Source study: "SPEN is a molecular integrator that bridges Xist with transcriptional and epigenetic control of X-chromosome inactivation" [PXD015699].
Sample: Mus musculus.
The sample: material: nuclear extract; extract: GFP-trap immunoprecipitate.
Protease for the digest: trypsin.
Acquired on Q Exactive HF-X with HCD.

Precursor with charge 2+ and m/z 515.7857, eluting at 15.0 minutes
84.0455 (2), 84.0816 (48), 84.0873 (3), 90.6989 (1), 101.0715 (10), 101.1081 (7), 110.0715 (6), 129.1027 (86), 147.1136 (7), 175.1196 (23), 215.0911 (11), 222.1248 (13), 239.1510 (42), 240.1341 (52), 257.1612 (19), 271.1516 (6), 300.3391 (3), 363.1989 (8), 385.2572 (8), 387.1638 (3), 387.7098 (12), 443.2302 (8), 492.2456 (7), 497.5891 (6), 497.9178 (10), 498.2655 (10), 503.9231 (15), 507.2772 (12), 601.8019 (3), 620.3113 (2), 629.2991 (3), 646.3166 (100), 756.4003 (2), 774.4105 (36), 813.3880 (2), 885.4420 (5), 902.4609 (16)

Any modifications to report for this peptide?
No reportable modification.

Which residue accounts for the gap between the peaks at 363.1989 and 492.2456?
Peak-to-peak difference 129.0467; matches glutamate (E), residue mass 129.0426.

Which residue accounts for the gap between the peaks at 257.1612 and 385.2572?
The gap comes to 128.0960. The residue that fits is lysine (K), residue mass 128.0950.

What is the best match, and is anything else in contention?
KQKPGETSR
Confidence: confident

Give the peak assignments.
84.0455: E-H2O immonium | 84.0816: K-NH3 immonium | 101.0715: Q immonium | 101.1081: a1 | 175.1196: y1 | 239.1510: b2-H2O | 240.1341: b2-NH3 | 257.1612: b2 | 363.1989: y3 | 385.2572: b3 | 387.7098: y7++ | 443.2302: y8-NH3++ | 492.2456: y4 | 507.2772: p-NH3++ | 646.3166: y6 | 756.4003: y7-H2O | 774.4105: y7 | 885.4420: y8-NH3 | 902.4609: y8

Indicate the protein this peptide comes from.
Activated RNA polymerase II transcriptional coactivator p15 (Sub1, P11031), residues 39 to 47.

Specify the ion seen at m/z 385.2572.
m/z: 385.2572 | Ion: b3 | Description: the first 3 residues (KQK), charge 1+

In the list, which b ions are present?
b2 and b3.

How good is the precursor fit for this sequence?
A theoretical m/z of 515.7856 puts the error at +0.1 ppm.